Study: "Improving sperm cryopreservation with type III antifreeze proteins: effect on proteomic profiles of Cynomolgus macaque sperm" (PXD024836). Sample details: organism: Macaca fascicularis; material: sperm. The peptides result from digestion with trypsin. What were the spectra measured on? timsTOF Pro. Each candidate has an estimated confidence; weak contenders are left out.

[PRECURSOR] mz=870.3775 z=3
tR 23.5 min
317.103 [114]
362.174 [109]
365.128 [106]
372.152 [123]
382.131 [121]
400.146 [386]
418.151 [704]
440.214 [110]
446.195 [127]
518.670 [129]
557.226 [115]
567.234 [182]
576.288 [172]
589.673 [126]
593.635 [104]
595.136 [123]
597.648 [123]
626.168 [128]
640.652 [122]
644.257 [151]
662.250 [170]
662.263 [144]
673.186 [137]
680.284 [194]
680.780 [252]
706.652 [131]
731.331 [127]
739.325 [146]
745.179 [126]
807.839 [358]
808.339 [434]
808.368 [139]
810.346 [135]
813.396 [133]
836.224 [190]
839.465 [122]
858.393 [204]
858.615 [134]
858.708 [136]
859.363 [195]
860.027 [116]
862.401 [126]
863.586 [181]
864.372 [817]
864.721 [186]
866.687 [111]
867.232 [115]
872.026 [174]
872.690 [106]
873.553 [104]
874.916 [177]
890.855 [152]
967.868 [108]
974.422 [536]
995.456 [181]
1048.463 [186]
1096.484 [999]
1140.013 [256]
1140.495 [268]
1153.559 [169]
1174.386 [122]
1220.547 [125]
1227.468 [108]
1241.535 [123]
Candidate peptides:
#1 ESNSPFPVHPGTPEC[+57.0215]C[+57.0215]THEGLEK 0.90
Chemical formula: C110H165N31O39S2; Monoisotopic mass: 2608.1322 Da; Share of listed intensity explained: 50%; Bond coverage: 8 of 22; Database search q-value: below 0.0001; Peptide ends: one end was not made by the enzyme; Order taken from the database: E1-N3, P5-F6, P7-V8, P10-T12, P13-E14, T17-K23
What each peak is:
317.103 [114] (none)
362.174 [109] (none)
365.128 [106] (none)
372.152 [123] (none)
382.131 [121] (none)
400.146 [386] (b4-H2O)
418.151 [704] (b4)
440.214 [110] (none)
446.195 [127] (none)
518.670 [129] (none)
557.226 [115] (none)
567.234 [182] (y9(2+))
576.288 [172] (none)
589.673 [126] (none)
593.635 [104] (none)
595.136 [123] (none)
597.648 [123] (none)
626.168 [128] (none)
640.652 [122] (none)
644.257 [151] (b6-H2O)
662.250 [170] (none)
662.263 [144] (b6)
673.186 [137] (none)
680.284 [194] (y11(2+))
680.780 [252] (y11(2+)+i)
706.652 [131] (none)
731.331 [127] (none)
739.325 [146] (none)
745.179 [126] (none)
807.839 [358] (y14(2+))
808.339 [434] (y14(2+)+i)
808.368 [139] (none)
810.346 [135] (b15-NH3(2+))
813.396 [133] (y7)
836.224 [190] (none)
839.465 [122] (none)
858.393 [204] (b8)
858.615 [134] (none)
858.708 [136] (none)
859.363 [195] (none)
860.027 [116] (none)
862.401 [126] (none)
863.586 [181] (none)
864.372 [817] (parent-H2O(3+))
864.721 [186] (parent-NH3(3+))
866.687 [111] (none)
867.232 [115] (none)
872.026 [174] (none)
872.690 [106] (none)
873.553 [104] (none)
874.916 [177] (none)
890.855 [152] (none)
967.868 [108] (none)
974.422 [536] (y17(2+))
995.456 [181] (b9)
1048.463 [186] (none)
1096.484 [999] (y19(2+))
1140.013 [256] (y20(2+))
1140.495 [268] (none)
1153.559 [169] (none)
1174.386 [122] (none)
1220.547 [125] (none)
1227.468 [108] (none)
1241.535 [123] (none)